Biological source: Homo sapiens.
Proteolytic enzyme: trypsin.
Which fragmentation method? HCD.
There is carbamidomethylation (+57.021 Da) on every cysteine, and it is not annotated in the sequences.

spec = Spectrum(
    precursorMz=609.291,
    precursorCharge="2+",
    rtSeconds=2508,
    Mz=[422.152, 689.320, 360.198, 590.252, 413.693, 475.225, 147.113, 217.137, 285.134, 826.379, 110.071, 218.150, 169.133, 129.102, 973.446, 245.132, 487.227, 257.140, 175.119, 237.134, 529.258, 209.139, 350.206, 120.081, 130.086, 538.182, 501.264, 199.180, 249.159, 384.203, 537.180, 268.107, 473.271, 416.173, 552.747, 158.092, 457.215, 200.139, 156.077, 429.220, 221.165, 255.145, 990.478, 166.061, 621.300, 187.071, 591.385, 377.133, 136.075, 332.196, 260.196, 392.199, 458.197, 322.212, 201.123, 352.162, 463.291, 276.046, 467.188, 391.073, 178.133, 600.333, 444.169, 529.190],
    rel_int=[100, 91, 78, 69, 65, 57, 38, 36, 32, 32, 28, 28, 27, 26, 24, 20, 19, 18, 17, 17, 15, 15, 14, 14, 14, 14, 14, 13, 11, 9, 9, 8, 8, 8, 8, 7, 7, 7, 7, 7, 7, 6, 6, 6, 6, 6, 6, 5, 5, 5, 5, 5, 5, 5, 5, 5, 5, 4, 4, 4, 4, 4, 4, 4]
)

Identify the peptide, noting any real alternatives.
LMFHVDN[+0.9840]GAGR
ID confidence: confident
Lower-ranked matches: none

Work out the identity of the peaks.
689.320 y7
360.198 y4
590.252 y6
413.693 y8 2+
475.225 y5
217.137 a2
285.134 int FH
826.379 y8
110.071 H immonium
973.446 y9
245.132 b2
487.227 y9 2+
257.140 int FH-CO
175.119 y1
237.134 int HV
529.258 b4
209.139 int HV-CO
120.081 F immonium
501.264 a4
384.203 int FHV
416.173 int MFH
552.747 y10 2+
158.092 y1-NH3
392.199 b3
352.162 int HVD
467.188 int HVDN[+0.9840]

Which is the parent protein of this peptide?
Laminin subunit alpha-2 (LAMA2, P24043), residues 2997 to 3007.

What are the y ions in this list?
y1, y4, y5, y6, y7, y8, y9 and y10.

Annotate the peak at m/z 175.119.
Assignment for m/z 175.119: y1, i.e. the last residue (R), charge 1+.